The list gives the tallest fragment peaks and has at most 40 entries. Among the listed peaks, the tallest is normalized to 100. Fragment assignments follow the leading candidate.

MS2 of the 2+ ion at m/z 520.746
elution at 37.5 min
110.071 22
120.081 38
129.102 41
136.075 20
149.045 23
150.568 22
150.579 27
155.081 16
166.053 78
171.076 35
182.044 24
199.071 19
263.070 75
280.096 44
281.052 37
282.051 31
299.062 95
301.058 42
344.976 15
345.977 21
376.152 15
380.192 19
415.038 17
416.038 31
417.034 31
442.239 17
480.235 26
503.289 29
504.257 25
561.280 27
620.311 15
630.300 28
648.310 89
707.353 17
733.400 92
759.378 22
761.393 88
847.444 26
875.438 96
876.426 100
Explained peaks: b8 at 875.438 | a7 at 733.400 | b6 at 648.310 | b7 at 761.393 | y1 at 166.053 | y2-NH3 at 263.070 | y2 at 280.096 | immonium F at 120.081 | b6-H2O at 630.300 | b5 at 561.280 | a8 at 847.444 | b4 at 504.257 | a6 at 620.311 | y3-NH3 at 376.152
Rank 1: ARFEGSLNM[Oxidation] [0.99]
Mods: oxidation on M9
Formula: C43H69N13O15S
Monoisotopic mass: 1039.4757 Da
Share of listed intensity explained: 48%
Cleavages seen: 5 of 8
Species: Homo sapiens
Order not fixed by the main ion series: A1-E4

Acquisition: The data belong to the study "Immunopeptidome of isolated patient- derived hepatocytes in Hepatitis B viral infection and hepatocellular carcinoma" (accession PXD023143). In terms of species, the sample is from Homo sapiens. The sample: extract: HLA-I bound peptides (immunoprecipitation). The experiment did not involve protease digestion of the sample. Setup: Orbitrap Fusion Lumos, HCD.